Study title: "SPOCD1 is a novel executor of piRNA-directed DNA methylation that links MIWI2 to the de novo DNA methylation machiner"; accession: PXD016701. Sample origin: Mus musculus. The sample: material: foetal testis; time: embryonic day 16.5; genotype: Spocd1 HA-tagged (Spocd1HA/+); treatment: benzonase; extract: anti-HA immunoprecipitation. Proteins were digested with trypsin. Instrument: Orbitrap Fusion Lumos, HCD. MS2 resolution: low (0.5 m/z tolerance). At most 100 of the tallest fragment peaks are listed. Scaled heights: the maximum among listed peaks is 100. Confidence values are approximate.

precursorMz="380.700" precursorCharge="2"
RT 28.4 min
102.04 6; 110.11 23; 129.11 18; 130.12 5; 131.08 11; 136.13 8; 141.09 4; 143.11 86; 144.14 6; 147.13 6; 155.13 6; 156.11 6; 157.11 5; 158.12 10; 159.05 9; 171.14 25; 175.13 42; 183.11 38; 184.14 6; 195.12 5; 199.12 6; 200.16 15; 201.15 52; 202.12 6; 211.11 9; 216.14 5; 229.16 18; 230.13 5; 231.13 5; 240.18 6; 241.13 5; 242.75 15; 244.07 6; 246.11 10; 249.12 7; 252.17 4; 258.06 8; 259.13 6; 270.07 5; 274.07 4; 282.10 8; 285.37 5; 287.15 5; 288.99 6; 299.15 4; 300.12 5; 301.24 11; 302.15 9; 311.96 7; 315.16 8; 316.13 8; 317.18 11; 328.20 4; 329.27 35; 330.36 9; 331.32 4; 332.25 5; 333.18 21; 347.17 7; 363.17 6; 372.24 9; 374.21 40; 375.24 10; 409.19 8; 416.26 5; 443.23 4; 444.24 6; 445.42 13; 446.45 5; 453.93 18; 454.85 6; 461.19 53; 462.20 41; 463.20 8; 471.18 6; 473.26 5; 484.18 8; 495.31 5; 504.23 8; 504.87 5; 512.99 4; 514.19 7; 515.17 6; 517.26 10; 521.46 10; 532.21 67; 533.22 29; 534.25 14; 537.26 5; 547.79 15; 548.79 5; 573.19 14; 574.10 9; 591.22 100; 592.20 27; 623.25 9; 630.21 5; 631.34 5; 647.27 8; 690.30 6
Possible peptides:
- EVASGAAR 99%
Modified residues: none | Monoisotopic mass: 759.3875 Da | Explained intensity: 28% | Precursor neutral mass: 759.385 Da | Order not fixed by the main ion series: E1-V2
What each peak is: [(175.13, "y1+"), (246.11, "y2+"), (317.18, "y3+"), (374.21, "y4+"), (461.19, "y5+"), (532.21, "y6+"), (229.16, "b2+"), (158.12, "y1-NH3+"), (299.15, "y3-H2O+"), (443.23, "y5-H2O+"), (211.11, "b2-H2O+"), (282.10, "b3-H2O+"), (102.04, "a1+"), (201.15, "a2+"), (375.24, "y4+ 13C"), (533.22, "y6+ 13C")]